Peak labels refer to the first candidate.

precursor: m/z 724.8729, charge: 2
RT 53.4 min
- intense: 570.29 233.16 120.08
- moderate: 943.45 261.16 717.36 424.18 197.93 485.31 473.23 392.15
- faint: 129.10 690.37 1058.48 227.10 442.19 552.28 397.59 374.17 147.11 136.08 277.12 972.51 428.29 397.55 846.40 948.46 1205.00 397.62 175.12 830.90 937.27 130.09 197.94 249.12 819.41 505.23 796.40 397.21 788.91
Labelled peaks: 233.16 [a2], 120.08 [Imm-F], 261.16 [b2], 485.31 [y5], 129.10 [y1-H2O], 147.11 [y1], 972.51 [y9], 130.09 [y1-NH3]
Match: FLESPDFQPVAAK
ID confidence: fairly high, 90%
PTMs: none
Chemical formula: C68H101N15O20
Theoretical neutral mass: 1447.7347 Da
Error: -2.4 ppm
Cleavages seen: 4 of 12
From protein: Serine/threonine protein phosphatase 2A regulatory subunit (G4V7Y4)
Residues: 155-167
Measured neutral mass: 1447.731 Da
Order taken from the database: F1-L2, E3-S4, P5-Q8, P9-A12
Likely also present: LFEDPEFPPNDK (2+), giving 473.23 [y4], 505.23 [b4], 570.29 [y5], 717.36 [y6], 846.40 [y7], 943.45 [y8], 1058.48 [y9]

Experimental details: The sample was obtained from Schistosoma mansoni. Dissected worm fragments were sonicated, denatured with RapiGest, reduced, alkylated and trypsin-digested; 700 ng of peptides per run were separated over a 90 min gradient on a Q Exactive HF in positive mode with Top16 DDA. Conditions of this sample: material: esophageal fragment of adult worm; time: adult, 45 days after mouse infection. The protein sample was treated with trypsin for digestion. The experiment used Q Exactive HF as its mass spectrometer.